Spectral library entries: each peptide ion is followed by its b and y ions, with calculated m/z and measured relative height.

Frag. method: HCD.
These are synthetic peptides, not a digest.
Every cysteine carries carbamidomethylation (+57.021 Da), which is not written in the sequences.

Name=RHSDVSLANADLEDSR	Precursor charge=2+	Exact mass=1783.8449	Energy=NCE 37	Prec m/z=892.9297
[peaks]
175.119 -> 0.150 [y1]
262.151 -> 1.000 [y2]
294.167 -> 0.040 [b2]
377.178 -> 0.110 [y3]
381.199 -> 0.020 [b3]
490.749 -> 0.030 [b9 2+]
496.226 -> 0.410 [b4]
506.221 -> 0.020 [y4]
583.781 -> 0.050 [b11 2+]
619.305 -> 0.310 [y5]
682.327 -> 0.040 [b6]
734.332 -> 0.020 [y6]
795.411 -> 0.030 [b7]
805.369 -> 0.030 [y7]
866.448 -> 0.070 [b8]
980.491 -> 0.040 [b9]
990.449 -> 0.040 [y9]
1051.528 -> 0.040 [b10]
1103.533 -> 0.030 [y10]
1166.555 -> 0.310 [b11]
1190.565 -> 0.070 [y11]
1289.633 -> 0.200 [y12]
1404.660 -> 0.030 [y13]
1408.682 -> 0.060 [b13]
1491.692 -> 0.070 [y14]
1523.708 -> 0.190 [b14]
1610.740 -> 0.030 [b15]
1628.751 -> 0.050 [y15]
END

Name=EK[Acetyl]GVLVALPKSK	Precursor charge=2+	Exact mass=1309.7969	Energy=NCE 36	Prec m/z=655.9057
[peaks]
147.113 -> 0.040 [y1]
234.145 -> 0.180 [y2]
300.155 -> 0.150 [b2]
357.177 -> 0.130 [b3]
362.240 -> 0.070 [y3]
456.245 -> 0.060 [b4]
459.293 -> 1.000 [y4]
475.289 -> 0.050 [b9 2+]
569.329 -> 0.040 [b5]
572.377 -> 0.140 [y5]
643.414 -> 0.230 [y6]
742.482 -> 0.200 [y7]
855.566 -> 0.290 [y8]
954.635 -> 0.030 [y9]
1011.656 -> 0.190 [y10]
END

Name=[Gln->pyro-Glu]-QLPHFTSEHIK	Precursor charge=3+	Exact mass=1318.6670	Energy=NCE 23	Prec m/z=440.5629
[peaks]
147.113 -> 0.060 [y1]
199.132 -> 0.040 [y3 2+]
225.123 -> 0.100 [b2]
260.197 -> 0.050 [y2]
263.653 -> 0.010 [y4 2+]
307.169 -> 0.050 [y5 2+]
354.179 -> 0.060 [b6 2+]
357.693 -> 0.050 [y6 2+]
397.256 -> 0.090 [y3]
431.227 -> 0.120 [y7 2+]
459.235 -> 0.050 [b4]
499.756 -> 0.270 [y8 2+]
526.298 -> 0.070 [y4]
530.746 -> 0.120 [b9 2+]
548.283 -> 1.000 [y9 2+]
587.288 -> 0.030 [b10 2+]
606.303 -> 0.040 [b5]
613.330 -> 0.170 [y5]
707.351 -> 0.050 [b6]
714.378 -> 0.040 [y6]
794.383 -> 0.030 [b7]
861.446 -> 0.100 [y7]
923.426 -> 0.030 [b8]
END

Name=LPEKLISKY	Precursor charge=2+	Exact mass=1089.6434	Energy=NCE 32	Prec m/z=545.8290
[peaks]
182.081 -> 0.210 [y1]
211.144 -> 0.070 [b2]
310.176 -> 0.140 [y2]
340.187 -> 0.050 [b3]
397.208 -> 0.110 [y3]
455.292 -> 0.090 [b8 2+]
468.282 -> 0.120 [b4]
489.287 -> 1.000 [y8 2+]
510.292 -> 0.070 [y4]
581.366 -> 0.180 [b5]
623.376 -> 0.090 [y5]
694.450 -> 0.070 [b6]
751.471 -> 0.140 [y6]
781.482 -> 0.050 [b7]
880.514 -> 0.140 [y7]
977.567 -> 0.220 [y8]
END

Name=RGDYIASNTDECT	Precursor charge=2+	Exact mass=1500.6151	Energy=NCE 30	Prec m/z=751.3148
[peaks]
120.066 -> 0.060 [y1]
280.096 -> 0.790 [y2]
329.157 -> 0.130 [b3]
409.139 -> 0.070 [y3]
489.736 -> 0.120 [b9 2+]
492.220 -> 0.150 [b4]
605.304 -> 0.660 [b5]
611.770 -> 0.060 [b11 2+]
625.213 -> 0.030 [y5]
676.341 -> 0.690 [b6]
763.373 -> 0.310 [b7]
877.416 -> 0.290 [b8]
978.464 -> 0.220 [b9]
1093.491 -> 0.630 [b10]
1222.533 -> 1.000 [b11]
END

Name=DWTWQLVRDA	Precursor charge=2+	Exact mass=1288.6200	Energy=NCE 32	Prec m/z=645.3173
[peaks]
205.082 -> 0.053 [y2]
302.114 -> 0.631 [b2]
361.183 -> 0.579 [y3]
403.161 -> 0.224 [b3]
444.240 -> 0.053 [y7 2+]
460.251 -> 0.434 [y4]
573.336 -> 0.645 [y5]
701.394 -> 1.000 [y6]
887.473 -> 0.974 [y7]
988.521 -> 0.947 [y8]
END

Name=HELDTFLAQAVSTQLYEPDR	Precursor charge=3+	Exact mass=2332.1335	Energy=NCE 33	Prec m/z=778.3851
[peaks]
175.119 -> 0.520 [y1]
267.109 -> 0.070 [b2]
372.172 -> 0.060 [b6 2+]
380.193 -> 0.060 [b3]
387.199 -> 0.760 [y3]
428.714 -> 0.530 [b7 2+]
464.232 -> 0.550 [b8 2+]
516.241 -> 0.490 [y4]
528.261 -> 0.210 [b9 2+]
563.780 -> 0.490 [b10 2+]
596.267 -> 0.100 [b5]
656.830 -> 0.070 [b12 2+]
679.305 -> 0.850 [y5]
743.336 -> 0.890 [b6]
792.389 -> 0.560 [y6]
856.420 -> 0.870 [b7]
920.447 -> 0.350 [y7]
927.457 -> 0.420 [b8]
1021.495 -> 0.340 [y8]
1022.505 -> 0.090 [b18 2+]
1055.516 -> 0.190 [b9]
1108.527 -> 1.000 [y9]
1126.553 -> 0.300 [b10]
1207.595 -> 0.320 [y10]
1225.621 -> 0.080 [b11]
1278.632 -> 0.240 [y11]
END